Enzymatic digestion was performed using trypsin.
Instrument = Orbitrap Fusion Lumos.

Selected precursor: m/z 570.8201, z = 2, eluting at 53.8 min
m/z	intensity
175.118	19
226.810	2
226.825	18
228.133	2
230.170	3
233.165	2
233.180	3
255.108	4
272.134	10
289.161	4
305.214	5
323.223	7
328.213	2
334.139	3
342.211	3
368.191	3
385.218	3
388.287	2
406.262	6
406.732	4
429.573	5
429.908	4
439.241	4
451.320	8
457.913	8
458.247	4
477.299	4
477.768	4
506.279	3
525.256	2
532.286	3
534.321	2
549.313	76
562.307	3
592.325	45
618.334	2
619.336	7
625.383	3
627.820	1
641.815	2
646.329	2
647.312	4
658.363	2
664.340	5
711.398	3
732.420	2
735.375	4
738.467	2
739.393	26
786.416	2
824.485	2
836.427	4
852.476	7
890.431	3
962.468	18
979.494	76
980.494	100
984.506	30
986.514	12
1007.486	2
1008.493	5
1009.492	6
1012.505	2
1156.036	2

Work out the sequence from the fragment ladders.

With m/z 570.8201 and charge 2+, the precursor has a neutral mass of 1139.626 Da.

We read the y series from the C-terminus, starting from water plus a proton (19.018):
y1 175.118: +156.100 = R
y2 289.161: +114.043 = N
y4 549.313: +260.152 = a gap (could be F + L/I, in either order)
y5 664.340: +115.027 = D
y6 735.375: +71.035 = A
Mass difference, last y ion to MH+: 405.26 = T with the terminal +304.21

Start at 1.007 (a proton) and follow the b series from the N-terminus:
b1 406.262: +405.255 = T with the terminal +304.21
b2 477.299: +71.037 = A
b3 592.325: +115.026 = D
b4 739.393: +147.068 = F
b5 852.476: +113.083 = L/I
Taking water and the last b ion from MH+ leaves 270.15 = a gap (could be N + R, in either order)

Peptide: [TMTpro]-TADFLNR | calculated mass: 1139.626 Da. These steps cannot tell L from I.

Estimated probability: 0.99
Peak identities: {"y1": 175.118, "y2": 289.161, "y4": 549.313, "y5": 664.340, "y6": 735.375, "y6^2": 368.191, "b1": 406.262, "b2": 477.299, "b3": 592.325, "b4": 739.393, "b5": 852.476, "y2-NH3": 272.134, "y3-NH3": 385.218, "y4-NH3": 532.286, "y5-H2O": 646.329, "y5-NH3": 647.312, "a4": 711.398, "a5": 824.485, "p-NH3^2": 562.307, "ADF internal": 334.139, "cleaved tag": 305.214}